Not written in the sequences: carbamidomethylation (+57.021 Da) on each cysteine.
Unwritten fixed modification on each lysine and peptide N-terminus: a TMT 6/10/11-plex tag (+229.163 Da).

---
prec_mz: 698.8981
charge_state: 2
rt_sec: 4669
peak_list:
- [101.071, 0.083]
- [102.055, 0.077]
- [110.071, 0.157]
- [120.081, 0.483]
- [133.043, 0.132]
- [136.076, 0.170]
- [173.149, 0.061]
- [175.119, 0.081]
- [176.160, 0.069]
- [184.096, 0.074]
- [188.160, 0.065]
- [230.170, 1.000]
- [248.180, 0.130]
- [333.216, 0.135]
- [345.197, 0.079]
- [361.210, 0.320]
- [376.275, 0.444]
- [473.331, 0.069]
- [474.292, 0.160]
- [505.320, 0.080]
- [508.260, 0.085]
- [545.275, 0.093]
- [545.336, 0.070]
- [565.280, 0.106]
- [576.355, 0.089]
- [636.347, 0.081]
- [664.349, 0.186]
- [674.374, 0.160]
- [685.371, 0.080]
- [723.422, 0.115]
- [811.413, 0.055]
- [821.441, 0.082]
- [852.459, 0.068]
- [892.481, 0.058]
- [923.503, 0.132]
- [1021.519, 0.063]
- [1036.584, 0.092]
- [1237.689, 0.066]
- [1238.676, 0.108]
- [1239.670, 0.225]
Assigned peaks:
376.28 → y1
505.32 → y2
576.36 → y3
723.42 → y4
852.46 → y5
923.50 → y6
1036.58 → y7
361.21 → b1
474.29 → b2
545.34 → b3
674.37 → b4
821.44 → b5
892.48 → b6
1021.52 → b7
333.22 → a1
102.06 → immonium E
120.08 → immonium F
230.17 → cleaved tag
Rank 1: MIAEFAEK - confident, 99%
Modified residues: only the fixed ones; Elemental formula: C58[13C]8H107N11[15N]2O17S; Calculated monoisotopic mass: 1395.7838 Da; Error: -1.5 ppm; Bond coverage: 7 of 7; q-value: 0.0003; Organism: Bos taurus

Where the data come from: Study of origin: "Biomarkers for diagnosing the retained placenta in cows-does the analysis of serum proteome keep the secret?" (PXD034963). Sampled organism(s): Bos taurus. The study asked whether the serum proteome of dairy cows reveals biomarkers of retained placenta. Serum collected 12-24 h after calving from 9 cows with retained placenta and 6 with physiologic puerperium was compared by TMT-labelled LC-MS/MS, with each run holding five samples plus a pooled internal standard. Digested with trypsin. MS instrument: Q Exactive.